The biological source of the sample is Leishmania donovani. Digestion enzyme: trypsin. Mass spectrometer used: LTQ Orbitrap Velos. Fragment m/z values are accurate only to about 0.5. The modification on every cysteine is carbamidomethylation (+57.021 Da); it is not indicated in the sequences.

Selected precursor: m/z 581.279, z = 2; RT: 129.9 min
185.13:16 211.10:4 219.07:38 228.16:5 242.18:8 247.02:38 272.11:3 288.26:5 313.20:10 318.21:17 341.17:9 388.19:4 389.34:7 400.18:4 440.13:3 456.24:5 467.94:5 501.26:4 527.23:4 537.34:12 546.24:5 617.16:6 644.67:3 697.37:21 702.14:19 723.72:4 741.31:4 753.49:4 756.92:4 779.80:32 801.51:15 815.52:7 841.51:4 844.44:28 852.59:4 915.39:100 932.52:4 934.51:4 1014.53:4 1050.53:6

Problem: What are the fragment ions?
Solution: y4 537.34; y5 +C 697.37; y6 +F 844.44; y7 +A 915.39; b2 +VF 247.02; b3 +A 318.21; a2 219.07

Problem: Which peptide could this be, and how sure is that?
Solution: VFAFCNFEK
Confidence in the match: 0.99

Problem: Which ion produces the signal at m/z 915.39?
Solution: m/z 915.39: y7, the last 7 residues (AFCNFEK), charge 1+.

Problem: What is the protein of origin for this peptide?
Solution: Polyadenylate-binding protein (CGC20_14255, A0A3Q8IGR8), residues 246 to 254.

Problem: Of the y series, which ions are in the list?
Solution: y4, y5, y6 and y7.